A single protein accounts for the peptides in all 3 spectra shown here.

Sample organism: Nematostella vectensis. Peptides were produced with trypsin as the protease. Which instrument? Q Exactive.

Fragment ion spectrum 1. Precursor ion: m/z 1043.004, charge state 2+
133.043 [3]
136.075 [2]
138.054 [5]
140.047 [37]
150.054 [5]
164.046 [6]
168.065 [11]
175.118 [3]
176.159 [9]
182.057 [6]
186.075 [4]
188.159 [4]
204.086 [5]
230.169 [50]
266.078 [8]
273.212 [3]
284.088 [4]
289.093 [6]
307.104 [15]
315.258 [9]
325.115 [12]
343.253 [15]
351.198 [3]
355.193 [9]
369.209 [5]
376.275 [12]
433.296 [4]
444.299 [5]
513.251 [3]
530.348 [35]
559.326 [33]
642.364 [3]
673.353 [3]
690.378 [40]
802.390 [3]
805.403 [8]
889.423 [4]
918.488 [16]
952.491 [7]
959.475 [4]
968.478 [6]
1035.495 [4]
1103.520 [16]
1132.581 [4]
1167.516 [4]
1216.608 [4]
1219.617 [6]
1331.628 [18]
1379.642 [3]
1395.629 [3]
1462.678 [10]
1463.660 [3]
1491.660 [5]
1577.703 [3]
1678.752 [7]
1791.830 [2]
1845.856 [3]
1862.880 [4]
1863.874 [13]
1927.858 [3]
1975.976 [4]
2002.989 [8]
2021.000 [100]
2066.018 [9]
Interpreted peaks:
* 376.275 = y1 +K(+229.16)
* 433.296 = y2 +G
* 530.348 = y3 +P
* 690.378 = y4 +C(+57.02)
* 805.403 = y5 +D
* 918.488 = y6 +L
* 1132.581 = y8 +VD
* 1219.617 = y9 +S
* 1379.642 = y10 +C(+57.02)
* 343.253 = b1 +(+229.16)-L
* 444.299 = b2 +T
* 559.326 = b3 +D
* 1167.516 = b8
* 1395.629 = b10 +LD
* 673.353 = y4-NH3
* 1462.678 = y11-CH4SO
* 1577.703 = y12-CH4SO
* 1678.752 = y13-CH4SO
* 642.364 = b4-CH4SO
* 802.390 = b5-CH4SO
* 889.423 = b6-CH4SO
* 1103.520 = b8-CH4SO
* 1216.608 = b9-CH4SO
* 1331.628 = b10-CH4SO
* 1491.660 = b11-CH4SO
* 315.258 = a1
* 133.043 = imm(C(cam))
* 230.169 = whole tag
Best hit: (+229.16)-LTDM(+15.99)C(+57.02)SVDLDC(+57.02)PGK(+229.16)
Conf.: 99%
Other candidates: -

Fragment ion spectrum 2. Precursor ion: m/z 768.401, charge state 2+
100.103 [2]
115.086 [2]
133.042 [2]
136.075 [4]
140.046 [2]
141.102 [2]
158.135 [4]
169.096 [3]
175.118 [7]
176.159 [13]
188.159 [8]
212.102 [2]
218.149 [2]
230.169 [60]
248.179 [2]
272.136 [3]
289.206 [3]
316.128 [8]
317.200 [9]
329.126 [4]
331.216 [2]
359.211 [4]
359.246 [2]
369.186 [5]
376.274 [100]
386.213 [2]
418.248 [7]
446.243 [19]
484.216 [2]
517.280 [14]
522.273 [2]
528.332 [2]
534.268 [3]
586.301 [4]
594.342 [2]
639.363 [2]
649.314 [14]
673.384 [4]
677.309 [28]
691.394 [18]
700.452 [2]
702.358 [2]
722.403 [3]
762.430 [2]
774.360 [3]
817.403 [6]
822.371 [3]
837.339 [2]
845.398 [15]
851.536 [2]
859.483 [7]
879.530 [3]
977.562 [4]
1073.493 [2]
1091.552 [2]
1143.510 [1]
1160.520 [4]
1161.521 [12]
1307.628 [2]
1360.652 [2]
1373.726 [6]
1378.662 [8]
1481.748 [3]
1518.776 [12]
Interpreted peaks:
* 376.274 = y1 +K(+229.16)
* 594.342 = y2 +W(+31.99)
* 691.394 = y3 +P
* 762.430 = y4 +A
* 859.483 = y5 +P
* 317.200 = b1 +(+229.16)-S
* 446.243 = b2 +E
* 517.280 = b3 +A
* 677.309 = b4 +C(+57.02)
* 774.360 = b5 +P
* 845.398 = b6 +A
* 1160.520 = b8 +PW(+31.99)
* 359.246 = y1-NH3
* 673.384 = y3-H2O
* 289.206 = a1
* 418.248 = a2
* 649.314 = a4
* 817.403 = a6
* 141.102 = int PA-CO
* 169.096 = int PA
* 316.128 = int PW(+31.99)
* 329.126 = int AC(+57.02)P
* 484.216 = int PAPW(+31.99)
* 133.042 = imm(C(cam))
* 230.169 = whole tag
Best hit: (+229.16)-SEAC(+57.02)PAPW(+31.99)K(+229.16)
Conf.: 90%
Other candidates: -

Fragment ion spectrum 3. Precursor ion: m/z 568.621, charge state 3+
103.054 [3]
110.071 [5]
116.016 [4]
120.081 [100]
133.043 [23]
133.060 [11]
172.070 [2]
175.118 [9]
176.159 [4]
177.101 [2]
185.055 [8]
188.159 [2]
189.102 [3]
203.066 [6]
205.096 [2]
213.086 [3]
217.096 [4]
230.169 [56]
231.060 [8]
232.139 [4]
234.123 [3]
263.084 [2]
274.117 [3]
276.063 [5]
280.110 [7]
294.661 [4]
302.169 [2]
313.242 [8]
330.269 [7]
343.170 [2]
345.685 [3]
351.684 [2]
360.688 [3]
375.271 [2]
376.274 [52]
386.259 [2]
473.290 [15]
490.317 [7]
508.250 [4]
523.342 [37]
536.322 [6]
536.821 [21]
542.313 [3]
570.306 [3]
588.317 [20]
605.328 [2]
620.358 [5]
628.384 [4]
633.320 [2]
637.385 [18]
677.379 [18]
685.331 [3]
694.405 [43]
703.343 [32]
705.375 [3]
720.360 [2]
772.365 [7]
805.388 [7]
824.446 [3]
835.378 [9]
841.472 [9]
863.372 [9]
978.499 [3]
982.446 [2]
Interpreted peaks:
* 376.274 = y1 +K(+229.16)
* 523.342 = y2 +F
* 637.385 = y3 +N
* 694.405 = y4 +G
* 841.472 = y5 +F
* 231.060 = b2 +DD
* 588.317 = b3 +K(+229.16)
* 294.661 = b3^2
* 703.343 = b4 +D
* 863.372 = b5 +C(+57.02)
* 620.358 = y3-NH3
* 677.379 = y4-NH3
* 824.446 = y5-NH3
* 570.306 = b3-H2O
* 685.331 = b4-H2O
* 343.170 = b4-H2O^2
* 203.066 = a2
* 835.378 = a5
* 172.070 = int GN
* 177.101 = int FG-CO
* 205.096 = int FG
* 276.063 = int DC(+57.02)
* 473.290 = int DK(+229.16)
* 633.320 = int K(+229.16)DC(+57.02)
* 120.081 = imm(F)
* 133.043 = imm(C(cam))
* 230.169 = whole tag
Best hit: DDK(+229.16)DC(+57.02)FGNFK(+229.16)
Conf.: 99%
Other candidates: -

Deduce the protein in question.
WAP domain-containing protein (NEMVEDRAFT_v1g113727, A7SCV5).

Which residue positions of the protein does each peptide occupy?
LTDMCSVDLDCPGK (77-90), SEACPAPWK (221-229), DDKDCFGNFK (303-312).

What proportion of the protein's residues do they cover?
33 of 326 amino acid residues (10%).